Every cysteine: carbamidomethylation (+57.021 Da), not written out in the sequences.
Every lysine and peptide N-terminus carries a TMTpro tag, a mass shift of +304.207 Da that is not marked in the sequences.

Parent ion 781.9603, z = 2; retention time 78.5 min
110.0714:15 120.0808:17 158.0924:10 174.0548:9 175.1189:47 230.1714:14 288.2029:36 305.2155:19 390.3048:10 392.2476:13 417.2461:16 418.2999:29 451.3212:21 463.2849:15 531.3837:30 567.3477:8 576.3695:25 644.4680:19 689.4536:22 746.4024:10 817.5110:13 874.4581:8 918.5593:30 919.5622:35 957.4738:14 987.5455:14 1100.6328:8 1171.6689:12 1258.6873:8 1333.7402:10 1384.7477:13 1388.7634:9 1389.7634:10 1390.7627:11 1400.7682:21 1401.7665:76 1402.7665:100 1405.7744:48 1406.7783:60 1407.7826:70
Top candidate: SALLQTVEELR, probability 99%
Chemical formula: C62[13C]7H120N16[15N]2O22
Monoisotopic mass: 1561.9000 Da
Organism: Homo sapiens
Precursor neutral mass: 1561.906 Da
Fragment assignments:
110.0714 15 ?
120.0808 17 ?
158.0924 10 y1-NH3
174.0548 9 ?
175.1189 47 y1
230.1714 14 ?
288.2029 36 y2
305.2155 19 intact tag
390.3048 10 ?
392.2476 13 b1
417.2461 16 y3
418.2999 29 ?
451.3212 21 ?
463.2849 15 b2
531.3837 30 ?
567.3477 8 ?
576.3695 25 b3
644.4680 19 ?
689.4536 22 b4
746.4024 10 y6
817.5110 13 b5
874.4581 8 y7
918.5593 30 b6
919.5622 35 ?
957.4738 14 ?
987.5455 14 y8
1100.6328 8 y9
1171.6689 12 y10
1258.6873 8 b9-NH3
1333.7402 10 ?
1384.7477 13 ?
1388.7634 9 ?
1389.7634 10 ?
1390.7627 11 ?
1400.7682 21 ?
1401.7665 76 ?
1402.7665 100 ?
1405.7744 48 ?
1406.7783 60 ?
1407.7826 70 ?

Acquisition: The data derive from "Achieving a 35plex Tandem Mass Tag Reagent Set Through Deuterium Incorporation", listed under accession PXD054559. The biological source of the sample is Homo sapiens. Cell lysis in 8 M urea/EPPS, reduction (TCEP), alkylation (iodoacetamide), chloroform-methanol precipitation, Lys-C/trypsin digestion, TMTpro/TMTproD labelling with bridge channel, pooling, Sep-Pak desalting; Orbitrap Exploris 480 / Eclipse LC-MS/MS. Sample conditions: material: cells. Protease used: trypsin. Peptide fragmentation: HCD.